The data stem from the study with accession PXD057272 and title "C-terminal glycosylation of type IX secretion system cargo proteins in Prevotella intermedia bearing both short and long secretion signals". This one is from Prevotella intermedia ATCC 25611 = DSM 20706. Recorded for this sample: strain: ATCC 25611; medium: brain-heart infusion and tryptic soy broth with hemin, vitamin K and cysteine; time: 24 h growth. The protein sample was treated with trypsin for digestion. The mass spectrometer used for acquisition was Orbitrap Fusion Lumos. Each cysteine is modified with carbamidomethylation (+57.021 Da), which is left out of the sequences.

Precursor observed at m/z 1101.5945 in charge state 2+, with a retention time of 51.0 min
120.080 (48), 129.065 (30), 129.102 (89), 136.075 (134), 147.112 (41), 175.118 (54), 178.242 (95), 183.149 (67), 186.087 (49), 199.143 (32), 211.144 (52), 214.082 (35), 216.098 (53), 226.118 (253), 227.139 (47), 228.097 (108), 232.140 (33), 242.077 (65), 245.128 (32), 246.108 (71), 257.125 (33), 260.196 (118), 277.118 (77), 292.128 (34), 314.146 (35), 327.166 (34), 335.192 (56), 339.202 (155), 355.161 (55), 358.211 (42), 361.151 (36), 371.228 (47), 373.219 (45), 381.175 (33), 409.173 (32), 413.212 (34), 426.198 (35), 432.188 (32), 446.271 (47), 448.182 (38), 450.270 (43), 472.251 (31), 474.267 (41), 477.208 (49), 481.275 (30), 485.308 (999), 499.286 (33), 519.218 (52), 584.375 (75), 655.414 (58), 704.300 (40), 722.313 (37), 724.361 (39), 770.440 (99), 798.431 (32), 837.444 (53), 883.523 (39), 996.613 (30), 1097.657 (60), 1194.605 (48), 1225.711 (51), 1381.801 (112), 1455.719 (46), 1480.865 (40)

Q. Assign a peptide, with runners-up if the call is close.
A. SSAYGAGQVGVQTLIDAVPQIK, 99%

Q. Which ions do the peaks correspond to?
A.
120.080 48 ?
129.065 30 internal GA
129.102 89 y1-H2O
136.075 134 immonium Y
147.112 41 y1
175.118 54 ?
178.242 95 ?
183.149 67 ?
186.087 49 internal GQ
199.143 32 ?
211.144 52 ?
214.082 35 ?
216.098 53 ?
226.118 253 internal PQ
227.139 47 ?
228.097 108 b3-H2O
232.140 33 ?
242.077 65 ?
245.128 32 ?
246.108 71 b3
257.125 33 internal AGQ
260.196 118 y2
277.118 77 ?
292.128 34 internal AYG
314.146 35 internal GAGQ
327.166 34 ?
335.192 56 ?
339.202 155 internal PQI
355.161 55 ?
358.211 42 ?
361.151 36 ?
371.228 47 y3-NH3
373.219 45 ?
381.175 33 a4
409.173 32 b4
413.212 34 ?
426.198 35 ?
432.188 32 ?
446.271 47 ?
448.182 38 b5-H2O
450.270 43 ?
472.251 31 ?
474.267 41 ?
477.208 49 ?
481.275 30 ?
485.308 999 y4
499.286 33 ?
519.218 52 b6-H2O
584.375 75 y5
655.414 58 y6
704.300 40 b8-H2O
722.313 37 b8
724.361 39 ?
770.440 99 y7
798.431 32 ?
837.444 53 ?
883.523 39 y8
996.613 30 y9
1097.657 60 y10
1194.605 48 ?
1225.711 51 y11
1381.801 112 y13
1455.719 46 ?
1480.865 40 y14